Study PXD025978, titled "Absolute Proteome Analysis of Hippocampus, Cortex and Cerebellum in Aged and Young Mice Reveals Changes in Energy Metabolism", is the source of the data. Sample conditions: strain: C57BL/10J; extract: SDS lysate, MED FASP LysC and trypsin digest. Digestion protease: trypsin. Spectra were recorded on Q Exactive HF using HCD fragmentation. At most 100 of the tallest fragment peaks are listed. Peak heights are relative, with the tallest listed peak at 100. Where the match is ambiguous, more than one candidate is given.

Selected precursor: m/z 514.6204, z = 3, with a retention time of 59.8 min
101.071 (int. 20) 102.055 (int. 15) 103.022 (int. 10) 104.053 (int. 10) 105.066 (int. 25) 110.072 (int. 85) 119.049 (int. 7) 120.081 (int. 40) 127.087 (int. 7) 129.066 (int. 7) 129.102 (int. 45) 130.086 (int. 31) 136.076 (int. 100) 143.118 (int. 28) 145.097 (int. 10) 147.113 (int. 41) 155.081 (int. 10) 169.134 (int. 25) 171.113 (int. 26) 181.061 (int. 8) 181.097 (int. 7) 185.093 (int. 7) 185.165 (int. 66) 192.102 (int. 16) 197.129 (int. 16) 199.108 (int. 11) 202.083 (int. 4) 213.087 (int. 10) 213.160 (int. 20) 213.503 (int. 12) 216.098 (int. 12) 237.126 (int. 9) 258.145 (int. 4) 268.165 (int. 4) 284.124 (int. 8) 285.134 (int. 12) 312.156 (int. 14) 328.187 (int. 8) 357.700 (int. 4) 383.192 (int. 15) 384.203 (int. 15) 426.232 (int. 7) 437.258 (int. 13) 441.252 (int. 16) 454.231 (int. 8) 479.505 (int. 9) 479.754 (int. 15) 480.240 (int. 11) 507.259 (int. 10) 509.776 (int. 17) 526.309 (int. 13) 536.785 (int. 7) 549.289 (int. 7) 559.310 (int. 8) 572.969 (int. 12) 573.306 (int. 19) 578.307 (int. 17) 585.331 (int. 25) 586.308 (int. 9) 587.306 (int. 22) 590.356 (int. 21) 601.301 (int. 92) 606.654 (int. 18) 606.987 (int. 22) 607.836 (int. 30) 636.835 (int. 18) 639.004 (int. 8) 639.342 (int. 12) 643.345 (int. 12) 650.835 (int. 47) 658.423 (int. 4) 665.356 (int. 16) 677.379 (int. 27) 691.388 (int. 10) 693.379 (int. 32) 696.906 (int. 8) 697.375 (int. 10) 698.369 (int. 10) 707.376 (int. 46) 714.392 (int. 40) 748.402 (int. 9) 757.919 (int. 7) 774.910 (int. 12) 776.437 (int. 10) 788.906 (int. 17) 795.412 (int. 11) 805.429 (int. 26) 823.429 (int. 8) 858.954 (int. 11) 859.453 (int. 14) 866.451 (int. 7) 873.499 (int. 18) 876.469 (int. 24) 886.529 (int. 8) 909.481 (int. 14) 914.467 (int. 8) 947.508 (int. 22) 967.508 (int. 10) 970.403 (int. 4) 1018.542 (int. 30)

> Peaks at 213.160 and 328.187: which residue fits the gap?
Gap 115.027: aspartate (D), residue mass 115.027.

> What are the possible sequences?
LVDPVAAAGGPGSRFK, very strong, 99%

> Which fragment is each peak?
- immonium F, 120.081
- y1-H2O, 129.102
- y1-NH3, 130.086
- y1, 147.113
- a2, 185.165
- b2, 213.160
- internal PVA, 268.165
- internal VDP, 312.156
- b3, 328.187
- internal DPVA, 383.192
- y11^2, 509.776
- y12^2, 559.310
- y13^2, 607.836
- y14^2, 665.356
- y6, 691.388
- b15^2, 698.369
- b9-H2O, 776.437
- y8, 805.429
- y9, 876.469
- y10, 947.508
- y11, 1018.542

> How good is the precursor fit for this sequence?
The mass error is +2.1 ppm, as the calculated m/z is 514.6193.

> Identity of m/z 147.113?
That peak, m/z 147.113, is y1: the last residue (K), charge 1+.